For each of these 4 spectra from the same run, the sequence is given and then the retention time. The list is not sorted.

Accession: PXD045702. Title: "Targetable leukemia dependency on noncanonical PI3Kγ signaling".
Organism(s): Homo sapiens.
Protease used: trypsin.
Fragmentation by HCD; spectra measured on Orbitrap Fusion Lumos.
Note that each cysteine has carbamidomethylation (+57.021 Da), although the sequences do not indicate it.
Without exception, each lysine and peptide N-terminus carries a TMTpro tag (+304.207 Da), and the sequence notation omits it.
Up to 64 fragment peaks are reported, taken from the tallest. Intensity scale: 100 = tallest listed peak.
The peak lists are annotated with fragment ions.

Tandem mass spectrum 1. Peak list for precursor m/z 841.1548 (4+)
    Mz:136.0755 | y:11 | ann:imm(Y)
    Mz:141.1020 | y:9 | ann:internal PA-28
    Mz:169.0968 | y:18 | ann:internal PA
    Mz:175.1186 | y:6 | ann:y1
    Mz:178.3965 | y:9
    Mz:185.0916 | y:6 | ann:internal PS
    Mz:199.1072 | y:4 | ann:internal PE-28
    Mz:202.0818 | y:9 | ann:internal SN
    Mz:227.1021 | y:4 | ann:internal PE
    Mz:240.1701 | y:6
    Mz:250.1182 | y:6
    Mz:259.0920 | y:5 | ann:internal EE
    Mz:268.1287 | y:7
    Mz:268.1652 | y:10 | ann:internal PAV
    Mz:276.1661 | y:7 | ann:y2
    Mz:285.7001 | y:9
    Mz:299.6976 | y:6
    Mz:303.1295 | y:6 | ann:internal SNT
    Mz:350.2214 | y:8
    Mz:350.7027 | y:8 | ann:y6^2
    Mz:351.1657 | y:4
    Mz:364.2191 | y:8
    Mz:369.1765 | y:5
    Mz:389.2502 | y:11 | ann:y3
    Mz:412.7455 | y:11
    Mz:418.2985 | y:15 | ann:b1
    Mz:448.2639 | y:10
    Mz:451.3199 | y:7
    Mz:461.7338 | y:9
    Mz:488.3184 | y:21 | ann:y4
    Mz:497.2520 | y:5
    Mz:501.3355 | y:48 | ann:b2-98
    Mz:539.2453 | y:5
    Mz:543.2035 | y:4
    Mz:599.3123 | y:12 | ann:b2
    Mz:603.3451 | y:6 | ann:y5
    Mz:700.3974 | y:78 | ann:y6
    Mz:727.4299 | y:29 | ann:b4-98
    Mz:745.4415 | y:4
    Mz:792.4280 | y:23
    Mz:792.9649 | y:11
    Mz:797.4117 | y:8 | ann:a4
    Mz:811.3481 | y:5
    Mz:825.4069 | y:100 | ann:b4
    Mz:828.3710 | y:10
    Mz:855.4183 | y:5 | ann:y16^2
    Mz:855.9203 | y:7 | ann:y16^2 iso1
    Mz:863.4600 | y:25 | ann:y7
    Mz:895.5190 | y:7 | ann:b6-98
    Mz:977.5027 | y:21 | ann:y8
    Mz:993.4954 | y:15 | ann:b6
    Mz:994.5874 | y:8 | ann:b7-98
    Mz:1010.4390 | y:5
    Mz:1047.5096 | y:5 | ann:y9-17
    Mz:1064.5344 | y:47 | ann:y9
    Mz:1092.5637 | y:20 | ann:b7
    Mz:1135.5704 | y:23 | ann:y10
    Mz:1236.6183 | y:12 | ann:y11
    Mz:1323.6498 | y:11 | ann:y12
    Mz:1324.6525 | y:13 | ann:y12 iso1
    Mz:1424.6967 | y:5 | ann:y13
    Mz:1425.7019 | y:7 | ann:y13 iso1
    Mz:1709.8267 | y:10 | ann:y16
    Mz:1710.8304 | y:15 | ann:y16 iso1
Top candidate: IT[Phospho]PEPAVSNTEEPSTTSTASNYPDVLTR - 0.99
Elution time: 73.2 minutes

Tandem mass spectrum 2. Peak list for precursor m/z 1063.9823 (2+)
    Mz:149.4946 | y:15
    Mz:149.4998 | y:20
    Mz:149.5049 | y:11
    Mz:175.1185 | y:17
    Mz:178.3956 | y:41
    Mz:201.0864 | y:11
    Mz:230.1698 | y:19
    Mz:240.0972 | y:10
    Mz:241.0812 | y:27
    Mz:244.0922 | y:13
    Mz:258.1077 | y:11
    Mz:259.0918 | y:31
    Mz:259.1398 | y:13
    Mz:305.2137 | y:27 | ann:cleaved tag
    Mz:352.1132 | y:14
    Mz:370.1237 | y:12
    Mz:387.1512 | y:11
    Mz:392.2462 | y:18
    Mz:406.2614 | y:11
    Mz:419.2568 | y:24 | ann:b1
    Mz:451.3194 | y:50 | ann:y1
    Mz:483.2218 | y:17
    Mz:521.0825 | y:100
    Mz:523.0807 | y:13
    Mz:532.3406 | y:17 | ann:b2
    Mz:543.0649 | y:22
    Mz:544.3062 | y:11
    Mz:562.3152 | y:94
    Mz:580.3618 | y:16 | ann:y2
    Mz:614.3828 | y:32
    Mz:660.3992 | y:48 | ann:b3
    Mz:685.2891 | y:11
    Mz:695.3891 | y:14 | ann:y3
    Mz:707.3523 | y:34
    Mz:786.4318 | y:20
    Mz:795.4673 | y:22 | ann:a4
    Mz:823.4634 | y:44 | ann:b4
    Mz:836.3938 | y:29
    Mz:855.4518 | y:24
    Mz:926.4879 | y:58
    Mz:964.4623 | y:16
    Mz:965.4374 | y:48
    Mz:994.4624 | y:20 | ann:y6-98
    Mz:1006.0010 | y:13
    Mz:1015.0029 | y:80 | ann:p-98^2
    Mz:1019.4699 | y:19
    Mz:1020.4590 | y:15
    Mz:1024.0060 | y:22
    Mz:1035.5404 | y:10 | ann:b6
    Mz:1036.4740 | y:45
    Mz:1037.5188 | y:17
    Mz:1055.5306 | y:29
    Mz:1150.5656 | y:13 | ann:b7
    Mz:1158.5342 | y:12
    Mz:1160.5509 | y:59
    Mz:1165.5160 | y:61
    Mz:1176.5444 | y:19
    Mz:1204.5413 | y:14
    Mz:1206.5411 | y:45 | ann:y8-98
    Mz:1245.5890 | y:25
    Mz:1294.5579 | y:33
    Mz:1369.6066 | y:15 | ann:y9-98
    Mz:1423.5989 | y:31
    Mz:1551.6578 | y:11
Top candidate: NLQYPDDS[Phospho]DDEK - 0.90
Elution time: 36.7 minutes

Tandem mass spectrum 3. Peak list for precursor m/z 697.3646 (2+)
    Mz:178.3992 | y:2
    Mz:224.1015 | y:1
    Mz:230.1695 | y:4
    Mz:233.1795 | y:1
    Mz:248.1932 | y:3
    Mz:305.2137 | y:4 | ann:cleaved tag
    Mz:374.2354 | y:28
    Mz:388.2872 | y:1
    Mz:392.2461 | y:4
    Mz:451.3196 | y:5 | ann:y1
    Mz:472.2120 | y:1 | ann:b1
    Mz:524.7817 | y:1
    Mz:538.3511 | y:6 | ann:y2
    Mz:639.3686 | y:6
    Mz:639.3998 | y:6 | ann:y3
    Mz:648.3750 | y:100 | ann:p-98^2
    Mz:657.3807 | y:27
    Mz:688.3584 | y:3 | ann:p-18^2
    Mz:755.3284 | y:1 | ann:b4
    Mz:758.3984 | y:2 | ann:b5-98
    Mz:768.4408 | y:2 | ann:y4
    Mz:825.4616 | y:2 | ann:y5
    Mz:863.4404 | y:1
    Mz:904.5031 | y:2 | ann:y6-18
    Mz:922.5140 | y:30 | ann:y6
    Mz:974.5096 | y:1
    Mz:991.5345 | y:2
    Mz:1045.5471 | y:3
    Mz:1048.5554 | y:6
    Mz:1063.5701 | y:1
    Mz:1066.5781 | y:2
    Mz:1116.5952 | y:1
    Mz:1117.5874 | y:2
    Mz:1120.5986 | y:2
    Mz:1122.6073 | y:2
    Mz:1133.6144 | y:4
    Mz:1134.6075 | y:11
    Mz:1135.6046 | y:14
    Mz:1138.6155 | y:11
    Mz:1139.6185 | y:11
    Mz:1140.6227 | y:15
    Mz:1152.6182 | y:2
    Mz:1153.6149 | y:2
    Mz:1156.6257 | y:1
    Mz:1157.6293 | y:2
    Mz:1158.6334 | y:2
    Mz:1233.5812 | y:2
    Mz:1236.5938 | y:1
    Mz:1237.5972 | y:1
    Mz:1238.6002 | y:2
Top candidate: S[Phospho]PGETSK - 0.99
Elution time: 14.3 minutes

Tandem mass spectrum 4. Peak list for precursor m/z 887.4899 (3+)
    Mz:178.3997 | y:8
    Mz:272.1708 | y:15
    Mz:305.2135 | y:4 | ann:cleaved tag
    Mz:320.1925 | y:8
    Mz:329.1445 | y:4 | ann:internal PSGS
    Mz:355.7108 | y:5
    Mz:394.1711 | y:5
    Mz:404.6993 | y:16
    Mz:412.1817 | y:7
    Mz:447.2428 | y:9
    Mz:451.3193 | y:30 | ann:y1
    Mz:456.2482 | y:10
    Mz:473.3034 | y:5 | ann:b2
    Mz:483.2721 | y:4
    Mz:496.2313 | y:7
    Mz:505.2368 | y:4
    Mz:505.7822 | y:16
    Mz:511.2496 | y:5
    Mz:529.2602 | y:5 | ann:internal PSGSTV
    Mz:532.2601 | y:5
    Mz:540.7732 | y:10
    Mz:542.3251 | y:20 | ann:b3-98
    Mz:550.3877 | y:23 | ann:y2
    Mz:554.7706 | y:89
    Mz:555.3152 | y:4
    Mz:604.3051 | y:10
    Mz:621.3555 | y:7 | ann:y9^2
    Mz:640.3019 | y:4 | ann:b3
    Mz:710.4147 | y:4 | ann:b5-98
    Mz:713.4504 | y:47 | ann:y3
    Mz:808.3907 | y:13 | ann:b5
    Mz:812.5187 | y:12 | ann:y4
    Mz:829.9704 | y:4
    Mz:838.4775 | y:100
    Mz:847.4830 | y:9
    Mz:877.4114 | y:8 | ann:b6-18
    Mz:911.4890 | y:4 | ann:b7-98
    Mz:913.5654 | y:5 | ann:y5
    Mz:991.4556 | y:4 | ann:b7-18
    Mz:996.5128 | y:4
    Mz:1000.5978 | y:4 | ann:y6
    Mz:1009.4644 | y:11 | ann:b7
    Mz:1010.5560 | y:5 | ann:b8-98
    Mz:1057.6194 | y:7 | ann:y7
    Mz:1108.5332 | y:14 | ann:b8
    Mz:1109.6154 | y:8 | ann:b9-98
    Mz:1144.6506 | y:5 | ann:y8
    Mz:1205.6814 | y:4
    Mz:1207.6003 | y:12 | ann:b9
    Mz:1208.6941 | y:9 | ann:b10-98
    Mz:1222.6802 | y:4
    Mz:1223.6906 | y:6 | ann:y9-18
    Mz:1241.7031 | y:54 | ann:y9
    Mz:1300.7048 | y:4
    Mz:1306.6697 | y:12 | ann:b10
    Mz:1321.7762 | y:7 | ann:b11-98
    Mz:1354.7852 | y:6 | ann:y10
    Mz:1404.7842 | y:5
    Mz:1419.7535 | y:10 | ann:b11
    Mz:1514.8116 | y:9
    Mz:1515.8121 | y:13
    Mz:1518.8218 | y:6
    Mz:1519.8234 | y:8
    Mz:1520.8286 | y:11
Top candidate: PAS[Phospho]PASNVVVLPSGSTVYVK - 0.99
Elution time: 93.3 minutes